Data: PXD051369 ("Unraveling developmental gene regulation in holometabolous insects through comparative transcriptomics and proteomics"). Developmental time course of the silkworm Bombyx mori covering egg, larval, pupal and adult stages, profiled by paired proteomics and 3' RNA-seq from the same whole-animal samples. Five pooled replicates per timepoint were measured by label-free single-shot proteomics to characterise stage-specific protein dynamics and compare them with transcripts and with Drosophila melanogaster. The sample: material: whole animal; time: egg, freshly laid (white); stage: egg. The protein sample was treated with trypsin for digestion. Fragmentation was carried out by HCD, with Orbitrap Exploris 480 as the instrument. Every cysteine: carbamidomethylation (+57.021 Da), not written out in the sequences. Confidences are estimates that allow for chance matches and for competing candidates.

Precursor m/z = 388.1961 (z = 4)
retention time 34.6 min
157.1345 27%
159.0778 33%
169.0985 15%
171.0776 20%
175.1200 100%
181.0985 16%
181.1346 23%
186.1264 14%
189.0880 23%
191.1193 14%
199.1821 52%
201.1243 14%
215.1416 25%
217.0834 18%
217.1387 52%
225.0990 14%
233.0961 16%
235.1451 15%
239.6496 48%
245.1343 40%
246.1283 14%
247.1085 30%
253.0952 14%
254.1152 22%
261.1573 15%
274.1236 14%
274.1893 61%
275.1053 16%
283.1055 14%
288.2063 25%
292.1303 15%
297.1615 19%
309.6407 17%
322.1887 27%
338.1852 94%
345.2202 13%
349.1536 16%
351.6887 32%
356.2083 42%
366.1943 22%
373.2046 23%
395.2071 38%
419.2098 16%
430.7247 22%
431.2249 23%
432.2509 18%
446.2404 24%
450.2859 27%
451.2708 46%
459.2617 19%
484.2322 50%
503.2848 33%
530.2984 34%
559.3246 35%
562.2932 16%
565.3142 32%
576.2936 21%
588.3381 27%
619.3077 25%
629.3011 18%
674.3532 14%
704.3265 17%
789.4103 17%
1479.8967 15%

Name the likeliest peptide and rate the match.
#1 QYGQNVASHDFRK (prob. 99%)

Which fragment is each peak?
450.2859: y3, 565.3142: y4, 351.6887: y5²⁺, 789.4103: y6, 395.2071: y6²⁺, 430.7247: y7²⁺, 292.1303: b2, 349.1536: b3, 274.1236: b2-H2O, 275.1053: b2-NH3, 484.2322: b9-H2O²⁺, 431.2249: y7²⁺ 13C

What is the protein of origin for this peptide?
Egg-specific protein (693022, Q17219), residues 453 to 465.

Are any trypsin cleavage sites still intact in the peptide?
1 left uncut: after R12.